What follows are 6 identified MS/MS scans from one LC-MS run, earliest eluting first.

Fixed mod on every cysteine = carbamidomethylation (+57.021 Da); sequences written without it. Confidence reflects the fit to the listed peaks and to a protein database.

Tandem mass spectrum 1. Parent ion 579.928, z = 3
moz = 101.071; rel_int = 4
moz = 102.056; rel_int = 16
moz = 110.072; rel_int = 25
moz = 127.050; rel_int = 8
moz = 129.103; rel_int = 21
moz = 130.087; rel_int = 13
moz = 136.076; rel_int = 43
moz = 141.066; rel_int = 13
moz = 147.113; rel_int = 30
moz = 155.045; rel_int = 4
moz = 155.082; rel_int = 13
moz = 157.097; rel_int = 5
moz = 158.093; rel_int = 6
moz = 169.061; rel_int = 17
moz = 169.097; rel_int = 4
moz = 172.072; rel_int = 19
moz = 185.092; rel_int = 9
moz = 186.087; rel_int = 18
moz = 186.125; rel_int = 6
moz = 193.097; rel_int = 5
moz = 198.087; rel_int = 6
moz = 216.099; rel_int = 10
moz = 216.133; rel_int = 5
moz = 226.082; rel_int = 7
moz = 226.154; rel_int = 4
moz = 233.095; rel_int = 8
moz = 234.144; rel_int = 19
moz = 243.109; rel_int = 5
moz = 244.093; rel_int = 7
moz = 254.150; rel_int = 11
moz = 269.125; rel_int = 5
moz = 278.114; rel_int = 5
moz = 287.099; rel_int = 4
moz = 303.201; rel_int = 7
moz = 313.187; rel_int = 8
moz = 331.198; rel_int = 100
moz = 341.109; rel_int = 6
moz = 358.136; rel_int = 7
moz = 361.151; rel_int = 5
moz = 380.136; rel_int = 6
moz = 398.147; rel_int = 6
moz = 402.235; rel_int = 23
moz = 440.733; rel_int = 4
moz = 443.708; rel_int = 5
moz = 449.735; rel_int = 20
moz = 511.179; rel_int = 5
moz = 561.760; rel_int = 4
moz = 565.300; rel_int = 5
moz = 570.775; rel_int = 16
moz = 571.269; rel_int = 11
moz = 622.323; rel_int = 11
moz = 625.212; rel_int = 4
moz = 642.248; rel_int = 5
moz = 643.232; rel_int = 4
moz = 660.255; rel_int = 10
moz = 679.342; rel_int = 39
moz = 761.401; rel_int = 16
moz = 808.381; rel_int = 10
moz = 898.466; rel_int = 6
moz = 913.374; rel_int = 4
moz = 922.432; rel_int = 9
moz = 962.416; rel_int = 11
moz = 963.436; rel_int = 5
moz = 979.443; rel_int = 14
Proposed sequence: ANGDSTNVGNEGGYAPSK
Confidence: 0.99
Theoretical neutral mass: 1736.7602 Da
Peak identities: y1 (147.11) | y2 (234.14) | y3 (331.20) | y4 (402.24) | y5 (565.30) | y6 (622.32) | y7 (679.34) | y8 (808.38) | y9 (922.43) | y10 (979.44) | b2 (186.09) | b3 (243.11) | b4 (358.14) | b7 (660.26) | y1-H2O (129.10) | y1-NH3 (130.09) | y2-H2O (216.13) | y3-H2O (313.19) | y3-H2O^2 (157.10) | y10-NH3 (962.42) | b2-NH3 (169.06) | b3-NH3 (226.08) | b4-NH3 (341.11) | b7-H2O (642.25) | b7-NH3 (643.23) | b10-NH3 (913.37) | a2 (158.09) | internal-AP (169.10) | internal-NG (172.07) | internal-PS (185.09) | internal-TN-H2O (198.09) | internal-TN (216.10) | internal-NE (244.09) | internal-GGY (278.11) | internal-NGD (287.10) | imm. E (102.06) | imm. Y (136.08)

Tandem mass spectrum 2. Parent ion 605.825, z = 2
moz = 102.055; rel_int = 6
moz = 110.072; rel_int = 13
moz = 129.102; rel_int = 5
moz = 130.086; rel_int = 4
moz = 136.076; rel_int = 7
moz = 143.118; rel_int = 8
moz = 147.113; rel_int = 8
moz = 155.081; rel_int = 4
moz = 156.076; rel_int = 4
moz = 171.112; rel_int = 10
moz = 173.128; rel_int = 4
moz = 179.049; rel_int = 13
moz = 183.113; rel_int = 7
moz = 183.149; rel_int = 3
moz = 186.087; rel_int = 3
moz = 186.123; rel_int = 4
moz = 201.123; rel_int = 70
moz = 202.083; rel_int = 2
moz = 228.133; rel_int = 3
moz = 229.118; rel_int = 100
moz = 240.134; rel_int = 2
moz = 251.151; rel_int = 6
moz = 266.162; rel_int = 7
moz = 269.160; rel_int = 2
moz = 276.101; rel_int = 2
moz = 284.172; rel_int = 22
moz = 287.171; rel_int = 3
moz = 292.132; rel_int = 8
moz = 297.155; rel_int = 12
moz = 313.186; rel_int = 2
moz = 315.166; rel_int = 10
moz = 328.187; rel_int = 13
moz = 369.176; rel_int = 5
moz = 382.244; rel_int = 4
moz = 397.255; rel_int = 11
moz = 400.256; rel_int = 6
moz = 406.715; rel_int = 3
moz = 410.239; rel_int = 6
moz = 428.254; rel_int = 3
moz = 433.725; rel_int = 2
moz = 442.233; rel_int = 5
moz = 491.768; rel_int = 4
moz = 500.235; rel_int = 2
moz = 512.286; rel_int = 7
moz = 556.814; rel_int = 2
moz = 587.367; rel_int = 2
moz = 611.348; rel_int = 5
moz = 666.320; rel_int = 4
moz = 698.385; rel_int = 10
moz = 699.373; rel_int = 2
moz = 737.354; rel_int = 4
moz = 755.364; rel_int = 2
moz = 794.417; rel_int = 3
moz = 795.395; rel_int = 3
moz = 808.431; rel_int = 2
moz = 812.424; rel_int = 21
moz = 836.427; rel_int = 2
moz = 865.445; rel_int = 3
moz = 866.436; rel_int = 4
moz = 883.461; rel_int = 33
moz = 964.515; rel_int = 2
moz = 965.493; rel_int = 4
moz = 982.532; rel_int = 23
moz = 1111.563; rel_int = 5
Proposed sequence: VEVANSVDLHK
Confidence: 0.99
Theoretical neutral mass: 1209.6354 Da
Peak identities: y1 (147.11) | y2 (284.17) | y3 (397.26) | y4 (512.29) | y5 (611.35) | y6 (698.39) | y7 (812.42) | y7^2 (406.72) | y8 (883.46) | y8^2 (442.23) | y9 (982.53) | y9^2 (491.77) | y10 (1111.56) | b2 (229.12) | b3 (328.19) | b7 (699.37) | y1-H2O (129.10) | y1-NH3 (130.09) | y2-H2O (266.16) | y7-H2O (794.42) | y7-NH3 (795.40) | y8-H2O (865.45) | y8-NH3 (866.44) | y8-NH3^2 (433.73) | y9-H2O (964.52) | a2 (201.12) | internal-VA-CO (143.12) | internal-VA (171.11) | internal-AN (186.09) | internal-NS (202.08) | internal-LH (251.15) | imm. E (102.06) | imm. H (110.07)

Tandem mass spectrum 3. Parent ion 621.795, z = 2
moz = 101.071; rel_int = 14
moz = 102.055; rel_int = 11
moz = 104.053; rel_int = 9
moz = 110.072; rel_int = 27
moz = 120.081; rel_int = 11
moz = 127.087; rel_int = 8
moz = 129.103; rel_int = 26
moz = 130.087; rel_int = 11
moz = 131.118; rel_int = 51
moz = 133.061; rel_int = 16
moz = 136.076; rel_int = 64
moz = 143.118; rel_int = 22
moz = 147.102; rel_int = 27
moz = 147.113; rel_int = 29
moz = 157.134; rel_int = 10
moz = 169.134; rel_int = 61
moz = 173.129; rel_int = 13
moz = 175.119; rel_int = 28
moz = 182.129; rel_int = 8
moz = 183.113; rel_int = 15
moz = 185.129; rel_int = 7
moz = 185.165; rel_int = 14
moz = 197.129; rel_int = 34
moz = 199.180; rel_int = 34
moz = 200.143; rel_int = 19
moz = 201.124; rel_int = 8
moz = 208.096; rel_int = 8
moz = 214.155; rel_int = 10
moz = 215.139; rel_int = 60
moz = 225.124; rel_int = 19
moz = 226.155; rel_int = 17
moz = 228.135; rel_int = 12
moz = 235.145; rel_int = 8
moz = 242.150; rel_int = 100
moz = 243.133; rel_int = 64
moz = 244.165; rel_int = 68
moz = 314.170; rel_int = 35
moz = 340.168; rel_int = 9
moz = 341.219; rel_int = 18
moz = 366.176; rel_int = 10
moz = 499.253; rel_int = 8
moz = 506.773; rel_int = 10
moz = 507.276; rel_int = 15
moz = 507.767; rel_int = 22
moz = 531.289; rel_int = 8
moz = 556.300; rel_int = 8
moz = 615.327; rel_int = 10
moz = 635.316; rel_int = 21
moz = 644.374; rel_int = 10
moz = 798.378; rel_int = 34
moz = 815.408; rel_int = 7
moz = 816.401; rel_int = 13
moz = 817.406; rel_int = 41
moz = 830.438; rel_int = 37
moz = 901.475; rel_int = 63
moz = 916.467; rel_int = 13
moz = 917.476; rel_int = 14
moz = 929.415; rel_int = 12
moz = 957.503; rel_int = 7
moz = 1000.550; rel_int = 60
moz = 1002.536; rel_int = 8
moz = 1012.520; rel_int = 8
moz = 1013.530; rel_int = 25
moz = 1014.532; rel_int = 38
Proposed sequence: LEAMYGGNYPK
Confidence: 0.99
Theoretical neutral mass: 1241.5751 Da
Peak identities: y1 (147.11) | y2 (244.17) | y6 (635.32) | y7 (798.38) | y8 (929.42) | b2 (243.13) | b3 (314.17) | y1-H2O (129.10) | y1-NH3 (130.09) | y2-H2O (226.16) | b2-H2O (225.12) | a2 (215.14) | imm. E (102.06) | imm. M (104.05) | imm. Y (136.08)

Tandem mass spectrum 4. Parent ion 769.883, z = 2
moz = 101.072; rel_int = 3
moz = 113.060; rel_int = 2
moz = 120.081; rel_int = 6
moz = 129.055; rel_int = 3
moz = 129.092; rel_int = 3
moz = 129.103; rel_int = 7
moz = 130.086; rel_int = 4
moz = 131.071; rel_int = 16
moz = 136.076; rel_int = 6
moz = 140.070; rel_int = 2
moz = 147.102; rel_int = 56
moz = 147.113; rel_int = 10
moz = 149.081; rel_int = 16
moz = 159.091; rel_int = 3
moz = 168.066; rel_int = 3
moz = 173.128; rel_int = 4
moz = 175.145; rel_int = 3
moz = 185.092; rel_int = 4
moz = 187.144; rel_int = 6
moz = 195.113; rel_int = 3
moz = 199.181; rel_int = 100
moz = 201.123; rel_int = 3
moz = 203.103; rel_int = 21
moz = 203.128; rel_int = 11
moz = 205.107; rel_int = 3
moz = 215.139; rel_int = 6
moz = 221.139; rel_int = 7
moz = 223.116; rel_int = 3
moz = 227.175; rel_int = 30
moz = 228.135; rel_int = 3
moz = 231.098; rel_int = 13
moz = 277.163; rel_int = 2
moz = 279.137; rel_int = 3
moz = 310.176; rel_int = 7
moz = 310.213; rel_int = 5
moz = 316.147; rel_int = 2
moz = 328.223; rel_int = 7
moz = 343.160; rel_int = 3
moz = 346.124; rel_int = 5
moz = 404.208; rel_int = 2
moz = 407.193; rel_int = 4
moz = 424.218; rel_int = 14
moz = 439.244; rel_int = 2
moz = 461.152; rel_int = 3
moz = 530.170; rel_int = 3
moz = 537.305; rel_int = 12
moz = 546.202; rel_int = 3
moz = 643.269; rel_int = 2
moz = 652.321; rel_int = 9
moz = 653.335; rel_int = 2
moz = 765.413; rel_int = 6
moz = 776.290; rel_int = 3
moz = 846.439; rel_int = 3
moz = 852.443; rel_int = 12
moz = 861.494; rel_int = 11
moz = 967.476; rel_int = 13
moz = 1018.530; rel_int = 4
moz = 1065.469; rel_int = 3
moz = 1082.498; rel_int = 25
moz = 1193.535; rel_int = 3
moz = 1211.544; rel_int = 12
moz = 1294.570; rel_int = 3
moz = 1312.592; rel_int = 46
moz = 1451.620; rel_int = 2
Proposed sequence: LITEDDSLDLNYK
Confidence: 0.99
Theoretical neutral mass: 1537.7512 Da
Peak identities: y1 (147.11) | y2 (310.18) | y3 (424.22) | y4 (537.31) | y5 (652.32) | y6 (765.41) | y7 (852.44) | y8 (967.48) | y9 (1082.50) | y10 (1211.54) | y11 (1312.59) | b2 (227.18) | b3 (328.22) | y1-H2O (129.10) | y1-NH3 (130.09) | y3-NH3 (407.19) | y9-NH3 (1065.47) | y10-H2O (1193.54) | y11-H2O (1294.57) | b3-H2O (310.21) | a2 (199.18) | internal-SL-CO (173.13) | internal-IT-CO (187.14) | internal-SL (201.12) | internal-TE-CO (203.10) | internal-IT (215.14) | internal-LN (228.14) | internal-TE (231.10) | internal-DSL (316.15) | internal-DLN (343.16) | internal-TED (346.12) | internal-TEDD (461.15) | imm. Y (136.08)

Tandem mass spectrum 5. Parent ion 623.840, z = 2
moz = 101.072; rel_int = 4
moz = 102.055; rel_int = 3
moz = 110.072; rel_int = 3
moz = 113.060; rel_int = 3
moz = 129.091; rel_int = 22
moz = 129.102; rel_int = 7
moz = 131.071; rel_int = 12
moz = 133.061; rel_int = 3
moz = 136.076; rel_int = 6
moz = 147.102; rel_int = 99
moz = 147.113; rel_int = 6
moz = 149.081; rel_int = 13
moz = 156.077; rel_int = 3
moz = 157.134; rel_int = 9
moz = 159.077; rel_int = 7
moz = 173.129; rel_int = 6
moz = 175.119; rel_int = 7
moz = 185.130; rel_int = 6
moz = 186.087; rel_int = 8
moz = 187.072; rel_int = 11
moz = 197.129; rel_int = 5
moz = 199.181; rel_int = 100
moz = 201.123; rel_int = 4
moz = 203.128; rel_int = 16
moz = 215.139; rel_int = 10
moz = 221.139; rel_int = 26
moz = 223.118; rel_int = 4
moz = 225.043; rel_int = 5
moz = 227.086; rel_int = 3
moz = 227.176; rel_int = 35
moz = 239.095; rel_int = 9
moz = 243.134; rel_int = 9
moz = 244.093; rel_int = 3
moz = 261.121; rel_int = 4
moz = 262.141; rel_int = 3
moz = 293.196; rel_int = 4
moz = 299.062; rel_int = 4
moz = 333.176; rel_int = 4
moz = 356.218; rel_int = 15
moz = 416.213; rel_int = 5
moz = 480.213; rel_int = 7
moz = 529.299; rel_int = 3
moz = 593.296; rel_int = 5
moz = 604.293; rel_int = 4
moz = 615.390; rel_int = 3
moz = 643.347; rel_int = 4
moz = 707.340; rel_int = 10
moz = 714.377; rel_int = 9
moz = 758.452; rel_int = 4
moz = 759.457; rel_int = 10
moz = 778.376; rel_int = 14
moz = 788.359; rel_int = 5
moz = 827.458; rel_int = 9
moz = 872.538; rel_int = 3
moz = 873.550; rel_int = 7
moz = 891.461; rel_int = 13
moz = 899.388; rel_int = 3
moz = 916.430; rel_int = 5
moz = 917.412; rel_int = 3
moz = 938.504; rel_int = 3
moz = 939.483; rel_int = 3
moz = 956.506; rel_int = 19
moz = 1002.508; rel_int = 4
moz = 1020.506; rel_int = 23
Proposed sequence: LIELANLM[+15.9949]ADK
Confidence: 0.99
Theoretical neutral mass: 1245.6639 Da
Peak identities: y1 (147.11) | y2 (262.14) | y3 (333.18) | y4 (480.21) | y5 (593.30) | y6 (707.34) | y7 (778.38) | y8 (891.46) | y9 (1020.51) | b2 (227.18) | b3 (356.22) | y1-H2O (129.10) | y4-CH4SO (416.21) | y5-CH4SO (529.30) | y7-CH4SO (714.38) | y8-CH4SO (827.46) | y9-CH4SO (956.51) | a2 (199.18) | imm. E (102.06)

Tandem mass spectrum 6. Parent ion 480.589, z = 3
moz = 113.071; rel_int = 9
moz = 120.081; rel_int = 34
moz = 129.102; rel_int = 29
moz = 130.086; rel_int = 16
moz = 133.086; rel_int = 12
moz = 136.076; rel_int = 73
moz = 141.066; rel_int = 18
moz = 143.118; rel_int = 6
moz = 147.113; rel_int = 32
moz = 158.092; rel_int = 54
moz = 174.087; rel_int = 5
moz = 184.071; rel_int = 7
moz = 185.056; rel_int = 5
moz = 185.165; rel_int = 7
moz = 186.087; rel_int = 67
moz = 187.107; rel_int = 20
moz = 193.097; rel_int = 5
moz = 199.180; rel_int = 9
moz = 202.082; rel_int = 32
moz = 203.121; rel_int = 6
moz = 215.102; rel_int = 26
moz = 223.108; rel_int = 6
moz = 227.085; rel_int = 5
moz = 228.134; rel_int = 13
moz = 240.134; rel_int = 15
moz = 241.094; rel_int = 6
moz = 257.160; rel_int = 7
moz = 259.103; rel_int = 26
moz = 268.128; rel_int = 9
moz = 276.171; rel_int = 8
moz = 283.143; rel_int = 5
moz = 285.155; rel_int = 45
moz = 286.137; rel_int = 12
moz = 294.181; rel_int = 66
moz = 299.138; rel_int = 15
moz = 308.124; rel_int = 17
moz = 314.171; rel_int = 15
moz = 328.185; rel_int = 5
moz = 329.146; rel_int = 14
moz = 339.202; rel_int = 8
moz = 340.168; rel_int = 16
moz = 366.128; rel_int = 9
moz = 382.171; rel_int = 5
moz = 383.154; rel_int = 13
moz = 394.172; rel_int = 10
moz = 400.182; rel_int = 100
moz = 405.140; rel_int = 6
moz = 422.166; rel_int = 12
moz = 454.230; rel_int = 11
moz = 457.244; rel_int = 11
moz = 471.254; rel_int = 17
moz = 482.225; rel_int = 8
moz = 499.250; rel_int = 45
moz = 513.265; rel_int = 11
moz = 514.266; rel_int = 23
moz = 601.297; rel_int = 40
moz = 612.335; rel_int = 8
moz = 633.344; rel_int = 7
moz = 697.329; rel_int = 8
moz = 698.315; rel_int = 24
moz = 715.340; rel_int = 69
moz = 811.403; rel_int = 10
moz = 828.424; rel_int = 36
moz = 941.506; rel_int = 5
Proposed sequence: NAVDVIINSGYFK
Confidence: 0.99
Theoretical neutral mass: 1438.7456 Da
Peak identities: y1 (147.11) | y2 (294.18) | y3 (457.24) | y4 (514.27) | y5 (601.30) | y6 (715.34) | y7 (828.42) | y8 (941.51) | y8^2 (471.25) | b2 (186.09) | b3 (285.16) | b4 (400.18) | b5 (499.25) | b6 (612.34) | y1-H2O (129.10) | y1-NH3 (130.09) | y2-H2O (276.17) | y6-H2O (697.33) | y6-NH3 (698.32) | y7-NH3 (811.40) | b3-NH3 (268.13) | b4-H2O (382.17) | b4-NH3 (383.15) | b5-NH3 (482.23) | a2 (158.09) | a3 (257.16) | internal-NS-CO (174.09) | internal-NS-H2O (184.07) | internal-VD-CO (187.11) | internal-NS (202.08) | internal-VD (215.10) | internal-IN (228.13) | internal-NSG-H2O (241.09) | internal-NSG (259.10) | internal-AVD (286.14) | internal-SGY (308.12) | internal-VDV (314.17) | internal-DVI (328.19) | internal-NSGY (422.17) | imm. F (120.08) | imm. Y (136.08)

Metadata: The enzyme used for digestion was trypsin. For these measurements the instrument was Q Exactive HF and fragmentation was done by HCD.